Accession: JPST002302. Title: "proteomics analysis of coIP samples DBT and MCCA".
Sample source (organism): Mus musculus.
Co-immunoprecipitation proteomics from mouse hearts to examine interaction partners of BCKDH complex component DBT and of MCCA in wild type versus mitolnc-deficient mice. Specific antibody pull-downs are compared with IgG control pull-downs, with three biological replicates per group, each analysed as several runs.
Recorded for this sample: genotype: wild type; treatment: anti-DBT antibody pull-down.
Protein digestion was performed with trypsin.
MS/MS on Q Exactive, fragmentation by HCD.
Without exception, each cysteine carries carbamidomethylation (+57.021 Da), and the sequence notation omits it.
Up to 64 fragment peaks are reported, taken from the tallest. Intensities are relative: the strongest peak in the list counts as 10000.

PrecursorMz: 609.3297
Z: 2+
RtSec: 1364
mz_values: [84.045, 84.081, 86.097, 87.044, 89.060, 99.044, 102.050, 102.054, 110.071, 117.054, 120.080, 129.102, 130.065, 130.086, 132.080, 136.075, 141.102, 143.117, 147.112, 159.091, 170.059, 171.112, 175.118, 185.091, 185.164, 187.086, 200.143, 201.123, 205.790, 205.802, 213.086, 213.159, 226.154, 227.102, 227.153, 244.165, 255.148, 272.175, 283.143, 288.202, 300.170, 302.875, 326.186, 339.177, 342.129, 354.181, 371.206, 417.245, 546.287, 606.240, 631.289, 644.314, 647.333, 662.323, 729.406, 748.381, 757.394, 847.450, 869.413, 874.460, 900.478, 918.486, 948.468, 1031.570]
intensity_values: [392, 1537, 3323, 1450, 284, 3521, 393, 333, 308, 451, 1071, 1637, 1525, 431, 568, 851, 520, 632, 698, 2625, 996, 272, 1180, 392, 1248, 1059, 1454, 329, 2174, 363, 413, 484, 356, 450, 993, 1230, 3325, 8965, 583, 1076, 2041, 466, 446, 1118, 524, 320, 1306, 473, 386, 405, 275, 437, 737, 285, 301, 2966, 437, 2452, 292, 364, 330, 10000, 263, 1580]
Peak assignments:
| m/z | ion |
|---|---|
| 84.045 | Imm-E-H2O |
| 86.097 | Imm-L/I |
| 102.054 | Imm-E |
| 143.117 | int AV-CO |
| 159.091 | Imm-W |
| 171.112 | int AV |
| 175.118 | y1 |
| 201.123 | int VT |
| 272.175 | a2 |
| 288.202 | y2 |
| 300.170 | b2 |
| 371.206 | b3 |
| 417.245 | y3 |
| 546.287 | y4 |
| 647.333 | y5 |
| 748.381 | y6 |
| 847.450 | y7 |
| 900.478 | y8-H2O |
| 918.486 | y8 |
| 1031.570 | y9 |
Peptide matches:
* WIAVTTEEIR - 0.99
Modified residues: none | Formula: C55H88N14O17 | Intensity explained: 53% | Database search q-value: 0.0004 | Source protein: Titin (Ttn, A2ASS6) | Location: 32660-32669 | Precursor neutral mass: 1216.645 Da | Order taken from the database: none